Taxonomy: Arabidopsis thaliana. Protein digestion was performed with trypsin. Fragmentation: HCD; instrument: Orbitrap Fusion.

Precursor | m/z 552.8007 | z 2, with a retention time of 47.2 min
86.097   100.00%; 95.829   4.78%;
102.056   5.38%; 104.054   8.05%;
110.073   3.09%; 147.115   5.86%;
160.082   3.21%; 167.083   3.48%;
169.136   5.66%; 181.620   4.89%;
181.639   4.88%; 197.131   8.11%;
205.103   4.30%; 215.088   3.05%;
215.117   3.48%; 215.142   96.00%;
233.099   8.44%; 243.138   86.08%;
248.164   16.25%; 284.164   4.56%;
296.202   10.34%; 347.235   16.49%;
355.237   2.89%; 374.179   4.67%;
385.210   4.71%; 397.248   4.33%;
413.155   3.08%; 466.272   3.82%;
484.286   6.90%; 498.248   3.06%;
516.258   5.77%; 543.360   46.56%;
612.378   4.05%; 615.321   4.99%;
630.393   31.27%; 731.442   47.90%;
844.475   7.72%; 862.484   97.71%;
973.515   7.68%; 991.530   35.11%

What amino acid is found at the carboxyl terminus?
K = lysine.

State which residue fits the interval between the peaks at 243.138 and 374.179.
Between the peaks lies a gap of 131.041, matching methionine (M), for which the residue mass is 131.040.

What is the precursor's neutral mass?
Subtract 1.00728 from the m/z and multiply the result by 2: 1103.587 Da.

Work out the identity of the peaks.
147.12 (y1 +K), 248.16 (y2 +T), 347.24 (y3 +V), 543.36 (y5 +PV), 630.39 (y6 +S), 731.44 (y7 +T), 862.48 (y8 +M), 991.53 (y9 +E), 243.14 (b2 +IE), 374.18 (b3 +M), 612.38 (y6-H2O), 844.48 (y8-H2O), 973.52 (y9-H2O), 215.14 (a2), 169.14 (int(PV-CO)), 197.13 (int(PV)), 205.10 (int(MT-CO)), 215.09 (int(MT-H2O)), 233.10 (int(MT)), 284.16 (int(SPV)), 296.20 (int(PVV)), 397.25 (int(PVVT)), 86.10 (L/I immonium), 102.06 (E immonium), 104.05 (M immonium)

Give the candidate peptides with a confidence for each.
IEMTSPVVTK 99%